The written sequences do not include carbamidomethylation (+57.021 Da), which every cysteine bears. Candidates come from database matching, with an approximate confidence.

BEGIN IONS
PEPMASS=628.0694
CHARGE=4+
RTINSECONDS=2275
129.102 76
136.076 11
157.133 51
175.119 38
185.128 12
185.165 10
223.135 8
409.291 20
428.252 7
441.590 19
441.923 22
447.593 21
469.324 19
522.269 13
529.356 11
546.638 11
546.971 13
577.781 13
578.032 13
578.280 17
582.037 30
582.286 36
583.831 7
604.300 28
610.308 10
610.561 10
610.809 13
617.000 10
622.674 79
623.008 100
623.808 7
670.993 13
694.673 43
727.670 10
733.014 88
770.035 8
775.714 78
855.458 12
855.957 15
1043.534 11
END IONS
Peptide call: ALKDAAEHRELMAWNQAENRR
ID confidence: 90%
Modifications: none
Formula: C105H169N37O33S
From protein: Small ribosomal subunit protein mS26 (MRPS26, Q9BYN8)
Position in protein: 95-115
Organism: Homo sapiens
Precursor neutral mass: 2508.248 Da
Annotated peaks: y18+++ 733.014, y19+++ 775.714, a2 157.133, y17+++ 694.673, y1 175.119, y19++++ iso1 582.286, y19++++ 582.037, y14+++ 604.300, y20++++ iso2 610.809, y16+++ 670.993, b2 185.128, y20++++ 610.308, y20++++ iso1 610.561, y3++ 223.135, parent-NH3++++ 623.808, b4 428.252

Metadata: The origin of the sample is Homo sapiens. Protease: trypsin. Fragmentation = HCD.